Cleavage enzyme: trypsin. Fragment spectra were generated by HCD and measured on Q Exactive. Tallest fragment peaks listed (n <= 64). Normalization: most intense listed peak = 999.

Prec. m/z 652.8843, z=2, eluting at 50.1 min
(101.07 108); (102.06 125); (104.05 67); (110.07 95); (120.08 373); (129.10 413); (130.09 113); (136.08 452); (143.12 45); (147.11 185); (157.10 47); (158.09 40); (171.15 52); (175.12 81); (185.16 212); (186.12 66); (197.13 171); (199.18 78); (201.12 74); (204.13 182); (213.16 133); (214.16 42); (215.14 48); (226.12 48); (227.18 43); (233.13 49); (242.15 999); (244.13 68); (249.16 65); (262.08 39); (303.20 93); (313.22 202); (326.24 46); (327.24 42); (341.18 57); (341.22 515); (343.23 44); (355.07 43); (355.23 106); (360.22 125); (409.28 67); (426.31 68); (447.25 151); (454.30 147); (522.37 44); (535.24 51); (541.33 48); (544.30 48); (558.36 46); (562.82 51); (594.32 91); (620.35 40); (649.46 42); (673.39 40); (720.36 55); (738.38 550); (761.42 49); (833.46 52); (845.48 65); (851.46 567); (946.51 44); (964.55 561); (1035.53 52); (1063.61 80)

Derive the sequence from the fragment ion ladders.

The precursor at m/z 652.8843 with charge 2+ has a neutral mass of 1303.754 Da.

y series, C-terminal residue first, counted from water plus a proton (19.018):
y1 147.11: +128.09 = K
y2 204.13: +57.02 = G
y3 303.20: +99.07 = V
y4 360.22: +57.02 = G
y5 447.25: +87.03 = S
y6 594.32: +147.07 = F
y8 738.38: +144.06 = a gap that could be G + S
y9 851.46: +113.08 = L/I
y10 964.55: +113.09 = L/I
y11 1063.61: +99.06 = V
Taking the last y ion from MH+ leaves 241.15 = a gap that could be L/I + Q

The b series goes from the N-terminus, and its starting value is a proton (1.007):
b? 242.15: +241.14 = a gap that could be L/I + Q
b? 341.22: +99.07 = V
b? 454.30: +113.08 = L/I

These singly charged ions give only part of the sequence: <gap 241.14>VLL<gap 144.06>FSGVGK. L = Leu or Ile.

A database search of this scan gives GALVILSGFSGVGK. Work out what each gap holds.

241.14 = GAL (calculated 241.143)
144.06 = SG (calculated 144.053)
Calculated mass 1303.750 Da; observed 1303.754 Da.

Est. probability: 0.99
Peak annotations:
| m/z | ion |
|---|---|
| 242.15 | b3 |
| 851.46 | y9 |
| 964.55 | y10 |
| 738.38 | y8 |
| 341.22 | b4 |
| 129.10 | y1-H2O |
| 120.08 | imm(F) |
| 185.16 | internal LV-CO |
| 313.22 | a4 |
| 147.11 | y1 |
| 204.13 | y2 |
| 447.25 | y5 |
| 454.30 | b5 |
| 213.16 | internal LV |
| 360.22 | y4 |
| 130.09 | y1-NH3 |
| 101.07 | a2 |
| 303.20 | y3 |
| 594.32 | y6 |
| 1063.61 | y11 |
| 199.18 | internal IL-CO |
| 201.12 | internal LS |
| 244.13 | internal SGV |
| 426.31 | a5 |
| 186.12 | y2-H2O |
| 720.36 | y8-H2O |
| 833.46 | y9-H2O |
| 226.12 | internal SGV-H2O |
| 157.10 | internal GV |
| 326.24 | internal LVI |
| 227.18 | internal IL |
| 214.16 | a3 |